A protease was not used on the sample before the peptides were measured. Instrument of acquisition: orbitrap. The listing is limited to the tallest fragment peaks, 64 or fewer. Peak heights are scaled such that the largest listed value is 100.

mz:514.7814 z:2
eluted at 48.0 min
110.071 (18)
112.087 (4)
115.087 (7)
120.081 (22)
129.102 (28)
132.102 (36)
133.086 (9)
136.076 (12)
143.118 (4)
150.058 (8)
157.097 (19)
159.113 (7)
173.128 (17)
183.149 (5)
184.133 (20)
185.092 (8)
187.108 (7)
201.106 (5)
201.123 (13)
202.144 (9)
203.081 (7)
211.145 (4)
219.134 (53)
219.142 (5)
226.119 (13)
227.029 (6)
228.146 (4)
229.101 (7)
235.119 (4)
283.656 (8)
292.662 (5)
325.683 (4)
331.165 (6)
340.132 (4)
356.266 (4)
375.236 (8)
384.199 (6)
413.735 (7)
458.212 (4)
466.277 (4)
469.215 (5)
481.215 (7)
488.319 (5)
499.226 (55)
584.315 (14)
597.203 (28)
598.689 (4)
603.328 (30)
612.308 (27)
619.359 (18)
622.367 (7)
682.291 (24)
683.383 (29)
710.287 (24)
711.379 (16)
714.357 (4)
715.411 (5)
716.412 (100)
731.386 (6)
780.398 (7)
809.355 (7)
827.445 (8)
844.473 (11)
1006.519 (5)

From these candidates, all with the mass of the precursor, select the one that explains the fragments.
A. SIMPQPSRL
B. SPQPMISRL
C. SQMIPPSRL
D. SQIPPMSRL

Answer B: SPQPMISRL. The b and y ions that match come to 3 for A, 7 for B, 2 for C and 3 for D.

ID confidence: near certain
What each peak is:
112.09 → imm(R-NH3)
132.10 → y1+
157.10 → a2+
185.09 → b2+
375.24 → y3+
413.74 → y7-H2O++
488.32 → y4+
619.36 → y5+
716.41 → y6+
827.45 → y7-NH3+
844.47 → y7+